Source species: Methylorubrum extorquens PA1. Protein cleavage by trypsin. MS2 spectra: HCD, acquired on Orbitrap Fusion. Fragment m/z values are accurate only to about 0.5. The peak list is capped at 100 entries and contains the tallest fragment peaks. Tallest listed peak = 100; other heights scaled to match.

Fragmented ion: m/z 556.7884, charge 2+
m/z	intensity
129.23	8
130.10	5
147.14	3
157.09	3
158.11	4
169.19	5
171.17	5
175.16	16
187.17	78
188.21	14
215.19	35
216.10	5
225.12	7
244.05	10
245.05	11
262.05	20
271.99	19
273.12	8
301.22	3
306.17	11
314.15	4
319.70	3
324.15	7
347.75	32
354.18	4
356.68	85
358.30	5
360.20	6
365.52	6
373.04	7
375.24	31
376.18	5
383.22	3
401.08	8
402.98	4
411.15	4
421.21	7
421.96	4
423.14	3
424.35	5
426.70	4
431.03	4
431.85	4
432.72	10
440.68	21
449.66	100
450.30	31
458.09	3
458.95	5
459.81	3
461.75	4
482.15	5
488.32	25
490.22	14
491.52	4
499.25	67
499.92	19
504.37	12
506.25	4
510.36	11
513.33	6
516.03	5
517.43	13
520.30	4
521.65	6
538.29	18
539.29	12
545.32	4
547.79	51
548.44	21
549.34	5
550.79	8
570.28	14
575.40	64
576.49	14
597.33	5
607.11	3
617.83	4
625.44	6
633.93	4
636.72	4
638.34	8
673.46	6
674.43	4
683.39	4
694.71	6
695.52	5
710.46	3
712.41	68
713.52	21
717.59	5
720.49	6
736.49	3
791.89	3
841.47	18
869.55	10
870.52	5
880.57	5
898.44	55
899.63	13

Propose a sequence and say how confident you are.
DVGEHSIISR, 0.99

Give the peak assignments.
mz,ion
157.09,y1-H2O
158.11,y1-NH3
175.16,y1
187.17,a2
215.19,b2
244.05,a3 or y2-H2O
245.05,y2-NH3
262.05,y2
271.99,b3
356.68,y6 2+
375.24,y3
376.18,y3 isotope
383.22,b4-H2O
401.08,b4
449.66,y8 2+
488.32,y4
499.25,y9 2+
520.30,b5-H2O
538.29,b5
547.79,p-H2O 2+
575.40,y5
576.49,y5 isotope
712.41,y6
713.52,y6 isotope
841.47,y7
880.57,y8-H2O
898.44,y8
899.63,y8 isotope

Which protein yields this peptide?
Carbon starvation protein A (cstA, A0A2N9AT46), residues 429 to 438 (shared; other genes: 1).

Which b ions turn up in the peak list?
b2, b3, b4 and b5.

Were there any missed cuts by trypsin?
There are none.